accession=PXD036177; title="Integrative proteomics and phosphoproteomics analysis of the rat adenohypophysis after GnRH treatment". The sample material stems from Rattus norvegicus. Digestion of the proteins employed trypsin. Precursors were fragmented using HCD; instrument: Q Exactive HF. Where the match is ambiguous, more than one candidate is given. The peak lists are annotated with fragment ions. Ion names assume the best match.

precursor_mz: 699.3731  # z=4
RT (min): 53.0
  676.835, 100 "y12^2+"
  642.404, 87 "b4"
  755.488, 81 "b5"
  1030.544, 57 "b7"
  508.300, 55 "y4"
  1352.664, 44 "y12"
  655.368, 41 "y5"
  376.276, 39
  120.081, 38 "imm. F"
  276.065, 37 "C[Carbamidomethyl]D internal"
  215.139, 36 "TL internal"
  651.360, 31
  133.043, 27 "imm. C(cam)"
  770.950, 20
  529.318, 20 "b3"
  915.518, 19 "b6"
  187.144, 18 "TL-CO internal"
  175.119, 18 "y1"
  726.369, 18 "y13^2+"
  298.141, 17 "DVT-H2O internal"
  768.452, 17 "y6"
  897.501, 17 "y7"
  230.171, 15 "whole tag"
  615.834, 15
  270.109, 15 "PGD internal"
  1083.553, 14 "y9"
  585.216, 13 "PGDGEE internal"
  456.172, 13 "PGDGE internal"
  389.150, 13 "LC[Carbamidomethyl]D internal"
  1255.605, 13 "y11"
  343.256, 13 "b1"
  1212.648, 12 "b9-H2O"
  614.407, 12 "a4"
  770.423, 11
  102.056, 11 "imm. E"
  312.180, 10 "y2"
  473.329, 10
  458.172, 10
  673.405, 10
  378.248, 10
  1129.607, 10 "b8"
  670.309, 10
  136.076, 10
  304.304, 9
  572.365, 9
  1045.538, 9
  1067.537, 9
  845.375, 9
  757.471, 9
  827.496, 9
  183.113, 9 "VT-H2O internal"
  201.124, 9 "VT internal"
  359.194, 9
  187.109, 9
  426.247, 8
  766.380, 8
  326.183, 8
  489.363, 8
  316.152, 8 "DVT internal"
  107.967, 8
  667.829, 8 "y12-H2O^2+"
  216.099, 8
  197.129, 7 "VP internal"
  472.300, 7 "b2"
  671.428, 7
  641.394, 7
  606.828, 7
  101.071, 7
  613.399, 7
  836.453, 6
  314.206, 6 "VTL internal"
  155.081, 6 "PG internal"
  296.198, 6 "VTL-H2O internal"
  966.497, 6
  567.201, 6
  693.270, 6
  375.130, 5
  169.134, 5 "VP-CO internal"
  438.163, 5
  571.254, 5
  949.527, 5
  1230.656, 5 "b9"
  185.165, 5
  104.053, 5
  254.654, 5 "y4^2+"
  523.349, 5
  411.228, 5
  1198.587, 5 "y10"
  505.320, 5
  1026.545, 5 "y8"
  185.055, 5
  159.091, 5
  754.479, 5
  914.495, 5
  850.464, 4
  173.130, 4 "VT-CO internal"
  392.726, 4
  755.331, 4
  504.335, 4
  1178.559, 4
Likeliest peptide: [TMT6plex]-IEGLLC[Carbamidomethyl]DVTLVPGDGEEIFPVHR, probability 0.99
Modified residues: a TMT 6/10/11-plex tag on the N-terminus and carbamidomethylation on C6 | Elemental formula: C122[13C]4H201N30[15N]O38S | Calculated monoisotopic mass: 2793.4574 Da | Explained intensity: 69% | Bond coverage: 21 of 22 | Protein's organism: Rattus norvegicus
Further peaks fit a co-eluting peptide: [TMT6plex]-QTITESSSLLLSQLTSLDPQGPPR, charge 4, m/z 700.14; its peaks: y4 426.247, b3 572.365, y6 651.360, b4 673.405, y9 966.497